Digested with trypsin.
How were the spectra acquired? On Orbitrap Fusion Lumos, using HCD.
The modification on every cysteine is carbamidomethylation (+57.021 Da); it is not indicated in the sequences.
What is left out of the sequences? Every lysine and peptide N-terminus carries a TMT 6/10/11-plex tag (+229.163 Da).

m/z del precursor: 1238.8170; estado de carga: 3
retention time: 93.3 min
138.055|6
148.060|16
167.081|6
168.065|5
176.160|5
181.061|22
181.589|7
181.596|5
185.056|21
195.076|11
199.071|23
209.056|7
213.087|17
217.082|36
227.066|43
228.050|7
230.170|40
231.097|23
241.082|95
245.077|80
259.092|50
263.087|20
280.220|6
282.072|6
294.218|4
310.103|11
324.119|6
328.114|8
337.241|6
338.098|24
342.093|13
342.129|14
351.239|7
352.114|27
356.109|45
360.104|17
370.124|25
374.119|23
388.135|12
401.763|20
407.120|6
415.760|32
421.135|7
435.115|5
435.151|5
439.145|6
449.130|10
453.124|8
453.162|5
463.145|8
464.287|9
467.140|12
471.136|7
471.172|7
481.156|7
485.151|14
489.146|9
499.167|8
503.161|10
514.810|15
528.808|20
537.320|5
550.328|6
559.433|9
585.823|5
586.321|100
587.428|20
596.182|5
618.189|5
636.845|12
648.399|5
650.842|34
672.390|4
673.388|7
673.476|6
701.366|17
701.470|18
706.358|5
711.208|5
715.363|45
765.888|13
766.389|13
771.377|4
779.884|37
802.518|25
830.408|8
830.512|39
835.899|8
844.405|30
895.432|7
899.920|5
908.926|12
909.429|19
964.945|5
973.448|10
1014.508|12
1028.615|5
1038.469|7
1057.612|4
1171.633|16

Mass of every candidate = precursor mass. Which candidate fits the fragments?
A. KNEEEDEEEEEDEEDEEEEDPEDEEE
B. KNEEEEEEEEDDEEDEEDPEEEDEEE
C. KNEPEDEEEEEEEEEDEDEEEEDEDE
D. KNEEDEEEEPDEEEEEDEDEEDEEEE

C; KNEPEDEEEEEEEEEDEDEEEEDEDE.

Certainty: firm, 99%
Interpreted peaks: b6^2 586.321, EE-H2O internal 241.082, y2-H2O 245.077, EE internal 259.092, b8^2 715.363, whole tag 230.170, b3 830.512, b9^2 779.884, b7^2 650.842, b3^2 415.760, b10^2 844.405, EEE-H2O internal 370.124, a3 802.518, y3-H2O 374.119, EE-CO internal 231.097, b5^2 528.808, b1 587.428, y2 263.087, b11^2 iso1 909.429, b2 701.470, DED internal 360.104, b6 1171.633, y1 148.060, PED internal 342.129, DED-H2O internal 342.093, EEE internal 388.135, b11^2 908.926, b12^2 973.448, EDEE internal 503.161, y4-H2O 489.146, b4^2 464.287, a1 559.433, b10-NH3^2 835.899, b2^2 351.239, EPED internal 471.172, PED-H2O internal 324.119, a2 673.476, b11-H2O^2 899.920, y5-H2O 618.189, b8-H2O^2 706.358, b9-NH3^2 771.377, b1^2 294.218